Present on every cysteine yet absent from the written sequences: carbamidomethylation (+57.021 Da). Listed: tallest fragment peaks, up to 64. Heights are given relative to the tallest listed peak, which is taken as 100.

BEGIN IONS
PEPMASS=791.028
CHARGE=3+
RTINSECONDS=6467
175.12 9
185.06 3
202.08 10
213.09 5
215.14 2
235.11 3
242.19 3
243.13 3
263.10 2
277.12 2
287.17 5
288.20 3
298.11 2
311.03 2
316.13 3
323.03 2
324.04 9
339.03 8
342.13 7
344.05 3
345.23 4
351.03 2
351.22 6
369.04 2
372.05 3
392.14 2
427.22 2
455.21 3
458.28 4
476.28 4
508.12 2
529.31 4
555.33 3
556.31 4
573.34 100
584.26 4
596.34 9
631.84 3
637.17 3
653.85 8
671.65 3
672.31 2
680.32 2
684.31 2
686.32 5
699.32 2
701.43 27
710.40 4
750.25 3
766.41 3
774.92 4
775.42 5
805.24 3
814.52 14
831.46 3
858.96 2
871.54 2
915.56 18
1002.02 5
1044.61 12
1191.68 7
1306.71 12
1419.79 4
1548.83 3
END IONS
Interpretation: NSNPDEIEIDFETLKPSTLR plus an iron(III) ion in place of three protons (+52.911 Da), site not determined - 0.90
Assigned peaks: y5 573.34 | y6 701.43 | y8 915.56 | y7 814.52 | y11 1306.71 | y9 1044.61 | b2 202.08 | y1 175.12 | y10++ 596.34 | y11++ 653.85 | y10 1191.68 | y6++ 351.22 | y5++ 287.17 | y13++ 13C 775.42 | y4 476.28 | y12++ 710.40 | y13++ 774.92 | y8++ 458.28 | y12 1419.79 | y5-NH3 556.31 | b7-H2O 805.24 | int. LK 242.19 | y14++ 831.46 | y2 288.20 | int. PD[Cation:Fe]EIE 637.17 | int. PD[Cation:Fe]EIEI 750.25 | b2-NH3 185.06 | b3 316.13 | int. EI 243.13 | y5-H2O 555.33 | int. DF-CO 235.11 | y13-NH3++ 766.41 | y13 1548.83 | b3-H2O 298.11 | int. FE 277.12 | int. TL 215.14 | int. PD[Cation:Fe]EI 508.12 | int. DF 263.10 | int. DFE 392.14

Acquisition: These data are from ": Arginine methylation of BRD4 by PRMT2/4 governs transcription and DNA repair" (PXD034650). Source organism: Homo sapiens. The sample: strain: HEK293T; material: Myc-BRD4 immunoprecipitate gel band; genotype: overexpression of Myc-BRD4. Digestion enzyme: trypsin. Note that the data were acquired on Orbitrap Fusion Lumos with HCD fragmentation.